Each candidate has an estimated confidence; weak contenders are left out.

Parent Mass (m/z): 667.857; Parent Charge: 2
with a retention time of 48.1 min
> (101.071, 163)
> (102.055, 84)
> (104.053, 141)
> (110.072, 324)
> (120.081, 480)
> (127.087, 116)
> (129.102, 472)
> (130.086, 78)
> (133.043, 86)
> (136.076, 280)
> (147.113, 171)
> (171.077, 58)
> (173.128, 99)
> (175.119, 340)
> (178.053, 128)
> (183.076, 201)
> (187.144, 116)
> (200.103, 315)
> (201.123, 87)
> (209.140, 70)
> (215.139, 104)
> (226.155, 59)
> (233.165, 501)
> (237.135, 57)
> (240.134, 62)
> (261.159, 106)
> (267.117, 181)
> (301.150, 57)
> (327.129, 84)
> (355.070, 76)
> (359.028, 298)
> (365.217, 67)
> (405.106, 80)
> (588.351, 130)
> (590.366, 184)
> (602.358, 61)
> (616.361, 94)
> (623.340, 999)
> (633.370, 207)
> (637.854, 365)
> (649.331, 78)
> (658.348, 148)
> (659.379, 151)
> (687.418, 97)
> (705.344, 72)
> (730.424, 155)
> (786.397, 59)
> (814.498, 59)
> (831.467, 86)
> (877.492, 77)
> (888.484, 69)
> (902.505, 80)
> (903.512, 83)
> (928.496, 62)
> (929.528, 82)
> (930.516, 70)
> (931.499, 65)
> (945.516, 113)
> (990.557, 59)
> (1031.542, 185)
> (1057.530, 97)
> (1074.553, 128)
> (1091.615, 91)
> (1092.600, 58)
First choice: FIENTAAEK(+43.01)LR
Match confidence: fairly confident, 90%
Theoretical neutral mass: 1333.6990 Da
Intensity explained: 25%
Bond coverage: 7 of 10
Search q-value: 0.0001
Neutral mass: 1333.699 Da
Order taken from the database: F1-I2, E8-L10
Labelled peaks:
mz,ion
102.06,imm(E)
120.08,imm(F)
175.12,y1
233.17,a2
261.16,b2
588.35,y4
659.38,y5
730.42,y6
831.47,y7
928.50,y8-NH3
945.52,y8
1057.53,y9-NH3
1074.55,y9

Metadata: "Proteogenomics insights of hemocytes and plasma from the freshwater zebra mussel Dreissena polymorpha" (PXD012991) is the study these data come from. Organism(s): Dreissena polymorpha. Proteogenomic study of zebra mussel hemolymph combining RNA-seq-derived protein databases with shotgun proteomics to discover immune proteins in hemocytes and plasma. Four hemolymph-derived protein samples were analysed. The sample was digested using trypsin. Spectra were acquired on Q Exactive.